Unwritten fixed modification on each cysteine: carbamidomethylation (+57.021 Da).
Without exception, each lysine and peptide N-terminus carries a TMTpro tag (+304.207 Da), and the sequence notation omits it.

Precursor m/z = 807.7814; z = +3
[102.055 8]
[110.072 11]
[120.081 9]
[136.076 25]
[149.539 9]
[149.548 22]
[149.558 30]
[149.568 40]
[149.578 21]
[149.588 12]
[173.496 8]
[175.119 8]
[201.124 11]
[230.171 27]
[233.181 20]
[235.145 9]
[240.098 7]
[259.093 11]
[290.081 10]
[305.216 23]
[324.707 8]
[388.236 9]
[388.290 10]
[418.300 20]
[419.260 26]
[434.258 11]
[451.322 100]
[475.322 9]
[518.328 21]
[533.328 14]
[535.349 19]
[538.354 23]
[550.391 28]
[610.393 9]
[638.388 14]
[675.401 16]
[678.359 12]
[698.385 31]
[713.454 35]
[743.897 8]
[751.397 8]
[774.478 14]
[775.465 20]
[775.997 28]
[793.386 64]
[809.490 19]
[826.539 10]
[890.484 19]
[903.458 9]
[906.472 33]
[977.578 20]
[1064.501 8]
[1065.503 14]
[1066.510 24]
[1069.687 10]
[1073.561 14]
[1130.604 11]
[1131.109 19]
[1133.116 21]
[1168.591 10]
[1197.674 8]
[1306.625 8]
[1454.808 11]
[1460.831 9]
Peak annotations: [(451.322, "y1"), (1069.687, "y4"), (535.349, "y4 2+"), (434.258, "b1"), (533.328, "b2"), (890.484, "b5"), (102.055, "imm(E)"), (120.081, "imm(F)"), (305.216, "tag ion")]
Likeliest peptide: EVLEDFAEDGEKK [confident]
Molecular formula: C89[13C]21H176N18[15N]6O35 | Calculated mass: 2420.3257 Da | Explained intensity: 19% | Bonds covered: 5 of 12 | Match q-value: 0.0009 | Order not shown by the fragments: L3-D5, F6-D9, G10-K12

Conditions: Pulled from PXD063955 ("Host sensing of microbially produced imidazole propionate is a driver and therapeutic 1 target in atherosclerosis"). Taxon: Mus musculus. Proteins were digested with trypsin. Instrument and fragmentation method: Orbitrap Fusion, HCD.